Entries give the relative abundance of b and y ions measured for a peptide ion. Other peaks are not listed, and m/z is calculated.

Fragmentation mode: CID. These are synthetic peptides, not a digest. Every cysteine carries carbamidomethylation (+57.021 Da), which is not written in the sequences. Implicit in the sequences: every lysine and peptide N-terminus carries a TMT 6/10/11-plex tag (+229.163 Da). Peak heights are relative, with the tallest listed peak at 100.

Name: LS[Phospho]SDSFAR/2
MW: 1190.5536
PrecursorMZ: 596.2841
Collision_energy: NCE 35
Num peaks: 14
175.119 5 y1
246.156 3 y2
298.145 2 y5 2+
343.254 12 b1
393.224 6 y3
425.161 3 y7 2+
480.257 100 y4
510.253 7 b2
682.315 43 y6
712.312 42 b4
799.344 5 b5
849.314 7 y7
946.412 2 b6
1017.449 13 b7

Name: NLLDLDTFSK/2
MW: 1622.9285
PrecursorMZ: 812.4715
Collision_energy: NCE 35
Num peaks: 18
344.213 22 b1
376.276 11 y1
457.297 24 b2
463.308 16 y2
570.381 23 b3
584.327 2 y8 2+
610.376 15 y3
685.408 100 b4
711.424 83 y4
826.451 17 y5
913.519 64 b6
939.535 71 y6
1014.567 7 b7
1054.562 27 y7
1161.635 6 b8
1167.646 19 y8
1248.667 4 b9
1280.730 10 y9

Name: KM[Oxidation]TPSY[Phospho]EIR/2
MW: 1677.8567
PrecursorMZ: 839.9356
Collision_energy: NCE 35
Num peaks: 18
288.203 85 y2
417.246 7 y3
546.725 2 y8 2+
587.428 100 b1
631.816 1 b6 2+
660.275 11 y4
696.338 13 b7 2+
734.464 55 b2
747.307 15 y5
752.880 24 b8 2+
844.360 42 y6
932.564 3 b4
945.408 77 y7
1019.596 4 b5
1092.443 32 y8
1262.626 5 b6
1391.668 92 b7
1504.752 46 b8

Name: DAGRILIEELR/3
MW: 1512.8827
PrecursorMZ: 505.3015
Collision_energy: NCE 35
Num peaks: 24
175.119 12 y1
273.648 6 y4 2+
288.203 41 y2
315.182 33 b4 2+
330.190 1 y5 2+
345.197 39 b1
371.724 3 b5 2+
416.234 5 b2
417.246 15 y3
428.266 10 b6 2+
473.256 9 b3
484.808 9 b7 2+
546.288 23 y4
549.329 34 b8 2+
549.835 37 y9 2+
585.354 67 y10 2+
613.851 100 b9 2+
629.357 2 b4
659.372 26 y5
670.393 48 b10 2+
772.456 14 y6
855.525 1 b6
885.540 14 y7
1226.694 1 b9

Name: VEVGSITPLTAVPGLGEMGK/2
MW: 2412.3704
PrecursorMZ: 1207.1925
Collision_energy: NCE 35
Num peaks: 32
376.276 2 y1
433.297 2 y2
458.281 8 b2
557.350 6 b3
564.338 4 y3
614.371 5 b4
693.380 1 y4
701.403 13 b5
750.402 7 y5
814.487 17 b6
863.486 3 y6
915.535 28 b7
920.507 4 y7
1012.588 1 b8
1017.560 100 y8
1116.628 12 y9
1125.672 7 b9
1187.666 7 y10
1226.719 4 b10
1288.713 7 y11
1297.756 12 b11
1396.825 41 b12
1401.797 2 y12
1498.850 33 y13
1550.899 1 b14
1599.898 16 y14
1663.983 2 b15
1712.982 2 y15
1800.014 1 y16
1850.047 1 b17
1857.035 4 y17
1956.104 2 y18

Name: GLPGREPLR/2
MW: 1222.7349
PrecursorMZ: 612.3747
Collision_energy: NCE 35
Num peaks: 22
175.119 9 y1
287.192 17 b1
288.203 3 y2
355.729 8 b5 2+
364.214 1 y6 2+
385.256 100 y3
400.276 38 b2
412.741 9 y7 2+
420.250 15 b6 2+
468.777 4 b7 2+
469.283 6 y8 2+
497.328 5 b3
514.298 12 y4
525.319 23 b8 2+
554.350 15 b4
670.399 3 y5
710.451 16 b5
727.421 2 y6
824.474 28 y7
839.494 89 b6
937.558 3 y8
1049.630 46 b8

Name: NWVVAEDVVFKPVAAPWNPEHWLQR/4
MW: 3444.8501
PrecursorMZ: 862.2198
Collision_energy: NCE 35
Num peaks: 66
301.674 2 y4 2+
303.178 2 y2
344.213 5 b1
370.204 5 y5 2+
416.262 5 y3
434.725 2 y6 2+
478.574 1 y11 3+
483.251 13 y7 2+
502.253 2 y12 3+
530.292 6 b2
540.273 7 y8 2+
567.627 2 y14 3+
602.341 18 y4
629.361 17 b3
633.312 5 y9 2+
681.839 39 y10 2+
686.713 3 y15 3+
717.357 11 y11 2+
728.429 23 b4
735.735 14 y16 3+
739.400 19 y5
752.876 3 y12 2+
768.758 6 y17 3+
799.466 13 b5
801.781 30 y18 3+
802.410 13 y13 2+
840.123 42 y19 3+
850.936 11 y14 2+
868.442 4 y6
873.503 34 b11 2+
883.138 2 y20 3+
906.817 2 y21 3+
922.030 4 b12 2+
928.509 7 b6
939.839 7 y22 3+
948.846 11 b21 3+
965.495 49 y7
971.564 18 b13 2+
972.862 6 y23 3+
1007.082 32 b14 2+
1010.873 9 b22 3+
1029.565 9 y15 2+
1034.889 3 y24 3+
1042.601 61 b15 2+
1043.536 100 b7
1048.567 8 b23 3+
1079.538 18 y8
1091.127 15 b16 2+
1103.100 27 y16 2+
1142.604 9 b8
1152.634 19 y17 2+
1184.167 14 b17 2+
1202.168 3 y18 2+
1241.188 20 b18 2+
1241.673 21 b9
1259.682 4 y19 2+
1265.617 6 y9
1324.203 2 y20 2+
1354.236 1 b20 2+
1359.721 3 y21 2+
1362.670 13 y10
1388.741 4 b10
1433.707 2 y11
1504.744 2 y12
1700.866 6 y14
1745.999 2 b11